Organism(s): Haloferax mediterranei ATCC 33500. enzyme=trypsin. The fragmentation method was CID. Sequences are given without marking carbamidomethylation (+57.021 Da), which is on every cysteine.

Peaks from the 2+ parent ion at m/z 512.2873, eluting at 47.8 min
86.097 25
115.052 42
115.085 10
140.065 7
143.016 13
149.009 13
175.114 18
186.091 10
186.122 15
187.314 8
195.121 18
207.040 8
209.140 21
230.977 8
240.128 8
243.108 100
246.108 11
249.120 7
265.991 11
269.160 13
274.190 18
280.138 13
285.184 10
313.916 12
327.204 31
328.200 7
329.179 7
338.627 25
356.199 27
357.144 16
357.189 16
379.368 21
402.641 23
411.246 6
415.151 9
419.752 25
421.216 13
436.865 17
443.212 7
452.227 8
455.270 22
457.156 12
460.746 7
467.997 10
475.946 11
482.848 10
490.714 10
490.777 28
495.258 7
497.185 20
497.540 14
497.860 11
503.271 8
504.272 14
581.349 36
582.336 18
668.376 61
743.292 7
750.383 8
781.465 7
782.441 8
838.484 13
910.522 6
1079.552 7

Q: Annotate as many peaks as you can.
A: 86.097 immonium L/I, 115.052 b1, 186.091 b2, 243.108 b3, 274.190 y2, 328.200 a4, 356.199 b4, 411.246 y3, 419.752 y8++, 455.270 y9++, 581.349 y5, 668.376 y6, 750.383 b8, 781.465 y7, 838.484 y8

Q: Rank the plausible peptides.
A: [+43.0058]-AAGISGLHVR
Reliability: 0.90

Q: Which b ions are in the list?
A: b1, b2, b3, b4 and b8.